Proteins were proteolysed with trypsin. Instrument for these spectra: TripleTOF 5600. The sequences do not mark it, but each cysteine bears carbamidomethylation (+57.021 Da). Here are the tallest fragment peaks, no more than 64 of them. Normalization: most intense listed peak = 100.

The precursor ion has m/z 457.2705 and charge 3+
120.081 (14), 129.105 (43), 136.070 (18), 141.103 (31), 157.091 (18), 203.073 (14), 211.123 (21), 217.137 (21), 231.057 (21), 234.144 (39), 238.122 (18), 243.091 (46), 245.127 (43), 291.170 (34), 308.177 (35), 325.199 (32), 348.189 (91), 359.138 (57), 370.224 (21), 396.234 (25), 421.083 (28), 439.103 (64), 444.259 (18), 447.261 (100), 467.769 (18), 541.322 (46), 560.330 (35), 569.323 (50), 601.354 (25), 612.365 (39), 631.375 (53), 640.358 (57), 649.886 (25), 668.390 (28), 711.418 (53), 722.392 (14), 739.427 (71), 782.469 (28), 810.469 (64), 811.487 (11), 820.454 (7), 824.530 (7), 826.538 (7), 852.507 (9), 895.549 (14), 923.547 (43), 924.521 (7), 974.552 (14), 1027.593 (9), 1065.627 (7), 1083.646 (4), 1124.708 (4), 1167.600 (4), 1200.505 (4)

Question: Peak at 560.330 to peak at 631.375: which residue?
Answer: It works out to 71.045, which fits alanine (A) (residue mass 71.037).

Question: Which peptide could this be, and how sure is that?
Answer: APARPFVAIVGGSK (confidence 0.99)

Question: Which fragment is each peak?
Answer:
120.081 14 imm(F)
129.105 43 unassigned
136.070 18 unassigned
141.103 31 a2
157.091 18 unassigned
203.073 14 unassigned
211.123 21 unassigned
217.137 21 unassigned
231.057 21 unassigned
234.144 39 y2
238.122 18 unassigned
243.091 46 unassigned
245.127 43 internal PF
291.170 34 y3
308.177 35 unassigned
325.199 32 internal PAR
348.189 91 y4
359.138 57 unassigned
370.224 21 unassigned
396.234 25 b4
421.083 28 unassigned
439.103 64 unassigned
444.259 18 unassigned
447.261 100 y5
467.769 18 unassigned
541.322 46 unassigned
560.330 35 y6
569.323 50 internal PARPF
601.354 25 y12^2
612.365 39 a6
631.375 53 y7
640.358 57 b6
649.886 25 y13^2
668.390 28 internal PARPFV
711.418 53 unassigned
722.392 14 b7-NH3
739.427 71 b7
782.469 28 a8
810.469 64 b8
811.487 11 unassigned
820.454 7 unassigned
824.530 7 unassigned
826.538 7 unassigned
852.507 9 unassigned
895.549 14 a9
923.547 43 b9
924.521 7 unassigned
974.552 14 y10
1027.593 9 unassigned
1065.627 7 unassigned
1083.646 4 unassigned
1124.708 4 unassigned
1167.600 4 unassigned
1200.505 4 unassigned

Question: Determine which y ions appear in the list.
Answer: y2, y3, y4, y5, y6, y7, y10, y12 and y13.

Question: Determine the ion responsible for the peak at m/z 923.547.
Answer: m/z 923.547: b9, the first 9 residues (APARPFVAI), charge 1+.